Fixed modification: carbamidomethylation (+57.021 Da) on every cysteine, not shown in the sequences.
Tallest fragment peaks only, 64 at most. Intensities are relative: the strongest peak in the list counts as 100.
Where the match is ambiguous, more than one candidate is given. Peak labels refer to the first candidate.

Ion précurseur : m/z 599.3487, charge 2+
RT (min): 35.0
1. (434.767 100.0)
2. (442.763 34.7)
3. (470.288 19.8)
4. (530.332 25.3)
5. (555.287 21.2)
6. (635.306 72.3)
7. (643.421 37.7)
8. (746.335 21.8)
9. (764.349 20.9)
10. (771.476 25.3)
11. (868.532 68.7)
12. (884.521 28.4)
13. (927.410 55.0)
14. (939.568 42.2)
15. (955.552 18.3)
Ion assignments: no ion series assigned
Best match: none found
Neutral mass: 1196.683 Da

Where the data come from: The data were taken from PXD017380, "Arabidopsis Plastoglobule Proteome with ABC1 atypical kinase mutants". The analysed material came from Arabidopsis thaliana. Recorded for this sample: strain: Col-0; time: 2.5 weeks growth; medium: soil, 16 hour photoperiod. Digested with trypsin. The instrument used was Q Exactive.